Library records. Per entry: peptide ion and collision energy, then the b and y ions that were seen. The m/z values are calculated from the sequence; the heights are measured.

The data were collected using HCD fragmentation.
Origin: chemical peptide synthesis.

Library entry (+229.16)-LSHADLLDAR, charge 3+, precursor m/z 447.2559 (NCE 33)
175.1190 70 y1+, 246.1561 679 y2+, 284.1762 470 b3++, 319.6948 80 b4++, 343.2543 70 b1+, 361.1830 110 y3+
377.2083 999 b5++, 430.2863 340 b2+, 433.7503 110 b6++, 455.7407 10 y8++, 474.2671 130 y4+, 490.2923 10 b7++
547.8058 70 b8++, 567.3452 100 b3+, 587.3511 160 y5+, 638.3823 10 b4+, 702.3781 190 y6+, 753.4092 40 b5+
773.4152 110 y7+

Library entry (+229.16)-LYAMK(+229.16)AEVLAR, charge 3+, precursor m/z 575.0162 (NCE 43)
175.1190 929 y1+, 246.1561 100 y2+, 343.2543 490 b1+, 359.2401 80 y3+, 458.3085 310 y4+, 506.3176 270 b2+
508.3267 50 y7++, 533.3302 340 b5++, 568.8488 330 b6++, 573.8469 70 y8++, 577.3547 320 b3+, 587.3511 70 y5+
609.3655 140 y9++, 633.3701 999 b7++, 658.3882 160 y6+, 682.9042 300 b8++, 690.8972 220 y10++, 708.3952 120 b4+
739.4463 70 b9++, 774.9648 90 b10++, 1015.6461 20 y7+, 1146.6866 20 y8+, 1217.7238 40 y9+

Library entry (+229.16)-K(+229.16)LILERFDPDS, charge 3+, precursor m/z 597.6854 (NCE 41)
106.0499 68 y1+, 221.0768 45 y2+, 294.2177 613 b1++, 318.1296 318 y3+, 350.7597 727 b2++, 407.3018 999 b3++
433.1565 45 y4+, 463.8438 636 b4++, 528.3651 704 b5++, 587.4281 136 b1+, 606.4156 45 b6++, 700.5121 91 b2+
736.3260 45 y6+, 737.4633 68 b8++, 813.5963 68 b3+, 865.3687 45 y7+, 978.4527 91 y8+, 1055.7229 45 b5+
1091.5367 45 y9+, 1204.6208 45 y10+

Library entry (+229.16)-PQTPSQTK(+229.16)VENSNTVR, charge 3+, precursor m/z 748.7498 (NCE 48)
175.1190 999 y1+, 274.1874 170 y2+, 327.2230 50 b1+, 375.2350 90 y3+, 455.2816 779 b2+, 489.2780 80 y4+
556.3292 509 b3+, 576.3100 140 y5+, 663.8927 110 b8++, 690.3529 290 y6+, 713.4269 70 b9++, 740.4140 70 b5+
796.4337 30 y12++, 819.3955 90 y7+, 834.9697 30 b11++, 844.9601 40 y13++, 868.4726 70 b6+, 918.4639 80 y8+
969.5203 60 b7+

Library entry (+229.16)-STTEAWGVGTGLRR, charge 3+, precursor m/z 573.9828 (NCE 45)
175.1190 645 y1+, 301.6903 25 y5++, 317.2022 139 b1+, 330.2010 51 y6++, 331.2201 38 y2+, 379.7352 25 y7++
408.2459 51 y8++, 418.2499 190 b2+, 444.3041 13 y3+, 501.2856 190 y9++, 519.2976 341 b3+, 536.8041 38 y10++
602.3733 76 y5+, 648.3402 999 b4+, 659.3947 240 y6+, 702.3731 25 y13++, 719.3773 544 b5+, 758.4631 25 y7+
815.4846 63 y8+, 905.4566 51 b6+, 962.4781 114 b7+, 1001.5639 13 y9+

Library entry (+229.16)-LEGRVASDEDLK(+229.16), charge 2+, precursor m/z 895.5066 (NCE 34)
343.2543 210 b1+, 376.2757 440 y1+, 472.2969 250 b2+, 489.3598 979 y2+, 529.2956 130 b8++, 593.8169 20 b9++
604.3867 110 y3+, 631.3511 10 y9++, 651.3304 190 b10++, 659.8618 240 y10++, 685.4194 180 b4+, 707.8724 10 b11++
733.4293 310 y4+, 784.4879 40 b5+, 848.4563 60 y5+, 855.5250 40 b6+, 935.4883 90 y6+, 942.5570 50 b7+
1006.5255 110 y7+, 1057.5840 769 b8+, 1105.5939 120 y8+, 1186.6266 130 b9+, 1301.6534 999 b10+, 1318.7164 50 y10+
1414.7375 80 b11+, 1447.7590 20 y11+

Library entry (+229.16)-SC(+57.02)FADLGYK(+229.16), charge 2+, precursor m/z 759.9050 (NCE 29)
317.2022 140 b1+, 376.2757 400 y1+, 477.2329 90 b2+, 539.3391 100 y2+, 596.3605 240 y3+, 624.3013 120 b3+
695.3384 110 b4+, 709.4446 999 y4+, 810.3654 999 b5+, 824.4716 160 y5+, 895.5087 160 y6+, 923.4494 170 b6+
980.4709 90 b7+, 1042.5770 130 y7+, 1143.5342 150 b8+, 1202.6077 120 y8+

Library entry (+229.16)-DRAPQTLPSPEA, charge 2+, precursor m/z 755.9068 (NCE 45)
219.0975 180 y2+, 316.1503 999 y3+, 345.1971 310 b1+, 403.1823 120 y4+, 449.7508 410 b6++, 500.2351 30 y5+
501.2982 400 b2+, 506.2929 150 b7++, 554.8193 70 b8++, 572.3354 100 b3+, 598.3353 30 b9++, 669.3881 90 b4+
714.3668 20 y7+, 797.4467 100 b5+, 898.4944 140 b6+, 1011.5784 50 b7+, 1166.6165 20 y11+

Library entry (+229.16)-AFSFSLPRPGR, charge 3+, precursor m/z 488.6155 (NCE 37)
165.1002 16 y3++, 175.1190 491 y1+, 291.6772 246 y5++, 301.2073 213 b1+, 329.1932 720 y3+, 348.2192 82 y6++
391.7352 65 y7++, 448.2757 311 b2+, 465.2694 115 y8++, 508.7854 180 y9++, 535.3077 884 b3+, 568.3267 115 b8++
616.8531 33 b9++, 645.3638 197 b10++, 682.3762 688 b4+, 695.4311 49 y6+, 769.4082 999 b5+, 782.4631 115 y7+
882.4922 131 b6+, 929.5316 49 y8+, 1016.5636 65 y9+, 1163.6320 33 y10+

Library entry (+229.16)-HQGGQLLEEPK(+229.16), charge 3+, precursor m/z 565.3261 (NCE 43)
184.1182 10 b1++, 237.1679 140 y2++, 248.1475 120 b2++, 276.6582 210 b3++, 305.1689 340 b4++, 367.2291 440 b1+
369.1982 869 b5++, 376.2757 480 y1+, 425.7403 90 b6++, 473.3285 999 y2+, 495.2877 160 b2+, 552.3091 80 b3+
602.3711 70 y3+, 609.3306 320 b4+, 731.4137 100 y4+, 737.3892 410 b5+, 844.4977 30 y5+, 850.4733 70 b6+
963.5573 10 b7+

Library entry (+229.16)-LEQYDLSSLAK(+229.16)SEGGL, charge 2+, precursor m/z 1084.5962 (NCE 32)
343.2543 460 b1+, 472.2969 589 b2+, 600.3555 410 b3+, 763.4188 250 b4+, 819.4774 310 y6+, 853.9901 799 b11++
878.4457 999 b5+, 890.5145 320 y7+, 897.5061 300 b12++, 962.0274 759 b13++, 990.5381 250 b14++, 991.5298 250 b6+
1003.5985 120 y8+, 1019.0489 270 b15++, 1078.5618 210 b7+, 1090.6306 220 y9+, 1165.5939 110 b8+, 1177.6626 290 y10+
1278.6779 110 b9+, 1290.7467 440 y11+, 1349.7150 120 b10+, 1405.7736 140 y12+, 1568.8369 90 y13+, 1696.8955 60 y14+
1825.9381 60 y15+

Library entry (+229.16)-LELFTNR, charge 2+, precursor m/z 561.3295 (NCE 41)
175.1190 699 y1+, 289.1619 100 y2+, 343.2543 280 b1+, 390.2096 120 y3+, 472.2969 999 b2+, 537.2780 100 y4+
585.3809 879 b3+, 650.3621 330 y5+, 732.4493 370 b4+, 779.4046 200 y6+, 833.4970 80 b5+

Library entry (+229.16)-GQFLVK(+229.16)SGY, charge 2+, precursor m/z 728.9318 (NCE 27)
287.1917 170 b1+, 415.2502 320 b2+, 562.3187 400 b3+, 566.3682 999 b6++, 609.8842 539 b7++, 638.3949 539 b8++
675.4027 569 b4+, 683.3926 699 y4+, 774.4711 609 b5+, 782.4610 549 y5+, 895.5450 420 y6+, 1042.6134 450 y7+
1170.6720 170 y8+

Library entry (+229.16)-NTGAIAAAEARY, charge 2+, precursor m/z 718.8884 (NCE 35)
182.0812 30 y1+, 338.1823 80 y2+, 344.2131 549 b1+, 409.2194 999 y3+, 445.2608 220 b2+, 502.2823 230 b3+
538.2620 40 y4+, 573.3194 729 b4+, 609.2991 70 y5+, 628.3514 180 b11++, 680.3362 110 y6+, 686.4034 599 b5+
751.3734 200 y7+, 757.4406 509 b6+, 828.4777 380 b7+, 864.4574 100 y8+, 899.5148 260 b8+, 935.4945 70 y9+
992.5160 230 y10+, 1028.5574 260 b9+, 1093.5636 170 y11+, 1099.5945 70 b10+